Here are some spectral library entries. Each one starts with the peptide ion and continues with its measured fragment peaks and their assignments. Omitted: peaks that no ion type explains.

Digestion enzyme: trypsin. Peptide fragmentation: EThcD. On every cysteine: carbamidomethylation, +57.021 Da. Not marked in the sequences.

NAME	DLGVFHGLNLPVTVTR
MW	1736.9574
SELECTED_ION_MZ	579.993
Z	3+
159.100 (7) z1; 201.123 (10) a2; 229.118 (18) b2; 259.139 (7) y2-NH3; 336.705 (67) y6++; 359.216 (7) z3; 385.208 (12) b4; 401.227 (5) c4-H; 402.234 (8) c4; 460.264 (12) z4
476.282 (12) y4; 477.245 (8) b9++; 525.275 (12) b10-NH3++; 533.787 (93) b10++; 549.302 (22) c5; 559.332 (8) z5; 573.989 (9) prec-H2O+++; 574.321 (17) prec-NH3+++; 575.351 (10) y5; 582.313 (9) b11++
582.815 (9) b11++ 13C; 631.848 (10) b12++; 672.403 (100) y6; 677.385 (18) y12++; 686.362 (20) c6; 718.910 (21) z13++; 726.919 (11) y13++; 743.383 (33) c7; 747.420 (18) z14++; 747.923 (21) z14++ 13C
755.430 (56) y14++; 769.469 (34) z7; 785.488 (7) y7; 803.963 (11) z15++; 804.464 (14) z15++ 13C; 883.511 (14) z8; 953.483 (10) b9; 970.510 (45) c9; 996.595 (29) z9; 1053.618 (9) z10
1066.567 (44) b10; 1069.636 (8) y10; 1180.646 (14) c11; 1190.676 (28) z11; 1206.693 (6) y11; 1279.714 (35) c12; 1337.743 (10) z12; 1338.749 (16) z12+H; 1380.761 (22) c13; 1381.764 (25) c13 13C
1437.821 (6) z13+H; 1479.831 (17) c14; 1480.832 (17) c14 13C; 1580.877 (45) c15
Confidence: 99%

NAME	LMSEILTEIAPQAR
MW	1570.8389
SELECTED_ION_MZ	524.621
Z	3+
236.137 (15) y4++; 245.131 (15) b2; 328.197 (11) y6++; 349.190 (15) c3; 471.267 (100) y4; 478.232 (20) c4; 518.615 (11) prec-H2O+++; 526.285 (32) z5; 542.303 (37) y5; 639.370 (10) z6
655.387 (15) y6; 664.367 (11) y12++; 687.375 (10) b6; 805.447 (22) c7; 885.475 (10) y8; 917.464 (16) b8; 934.488 (11) c8; 1030.546 (13) b9; 1047.574 (27) c9; 1095.625 (22) z10
1111.643 (13) y10; 1215.663 (12) c11; 1224.665 (28) z11; 1343.719 (65) c12
Confidence: 99%